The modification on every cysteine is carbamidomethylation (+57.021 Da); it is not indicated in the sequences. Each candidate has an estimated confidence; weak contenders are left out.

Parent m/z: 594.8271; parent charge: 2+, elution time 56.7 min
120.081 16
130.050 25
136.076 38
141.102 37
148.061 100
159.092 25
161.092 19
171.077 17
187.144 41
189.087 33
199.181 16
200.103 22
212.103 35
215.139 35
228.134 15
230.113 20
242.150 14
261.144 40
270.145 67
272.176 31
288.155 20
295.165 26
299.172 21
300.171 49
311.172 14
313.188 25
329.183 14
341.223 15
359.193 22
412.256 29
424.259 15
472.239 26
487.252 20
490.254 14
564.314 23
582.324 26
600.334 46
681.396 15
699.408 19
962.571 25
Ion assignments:
- y1, 148.06
- y2, 261.14
- y4, 490.25
- b2, 189.09
- b3, 288.16
- b4, 359.19
- b5, 487.25
- b6, 600.33
- b7, 699.41
- y1-18, 130.05
- y4-18, 472.24
- b2-18, 171.08
- b3-18, 270.15
- b6-18, 582.32
- b7-18, 681.40
- a2, 161.09
- int(TL-28), 187.14
- int(AQ), 200.10
- int(QT-18), 212.10
- int(TL), 215.14
- int(VQ), 228.13
- int(QT), 230.11
- int(QL), 242.15
- int(VAQ), 299.17
- int(VQT-18), 311.17
- int(AQL), 313.19
- int(VQT), 329.18
- int(VAQL), 412.26
Ranking:
1. STVAQLVQTLE, very high, 99%
Modified residues: none
Elemental formula: C51H89N13O19
Explained intensity: 72%
Bond coverage: 8 of 10
Species: Saccharomyces cerevisiae
Measured neutral mass: 1187.640 Da
Termini: one end was not made by the enzyme
Residues whose order the peaks leave open: S1-T2, Q8-T9

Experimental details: The origin of the sample is Saccharomyces cerevisiae. Recorded for this sample: material: affinity-purified protein complexes from cell lysate; medium: YPD rich medium; time: grown to OD600 1.0; extract: anti-FLAG or IgG bead affinity purification, on-bead trypsin digest. Digestion protease: trypsin. Data were collected with HCD fragmentation on Q Exactive HF.